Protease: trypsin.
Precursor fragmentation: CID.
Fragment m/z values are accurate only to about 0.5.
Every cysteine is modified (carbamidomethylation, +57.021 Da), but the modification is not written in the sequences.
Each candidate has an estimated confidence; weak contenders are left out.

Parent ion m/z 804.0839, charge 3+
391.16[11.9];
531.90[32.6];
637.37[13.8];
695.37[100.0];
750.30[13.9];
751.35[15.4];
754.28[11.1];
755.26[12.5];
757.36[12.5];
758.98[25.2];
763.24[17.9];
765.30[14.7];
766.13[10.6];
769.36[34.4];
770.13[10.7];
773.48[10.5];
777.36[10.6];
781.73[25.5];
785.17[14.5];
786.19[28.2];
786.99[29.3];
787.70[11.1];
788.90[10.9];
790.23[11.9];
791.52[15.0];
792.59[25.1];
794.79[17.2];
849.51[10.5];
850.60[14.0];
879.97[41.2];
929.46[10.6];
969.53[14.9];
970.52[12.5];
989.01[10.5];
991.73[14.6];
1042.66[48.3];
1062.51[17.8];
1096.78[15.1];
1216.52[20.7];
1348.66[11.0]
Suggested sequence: FTTLLNTSLVEEPVTAFGDDLK 60%; or none of these 40%
Fragment matches:
531.90  y_10 2+
765.30  y_7
791.52  b_7
849.51  y_8-NH3
991.73  b_9
1062.51  y_10
1348.66  b_12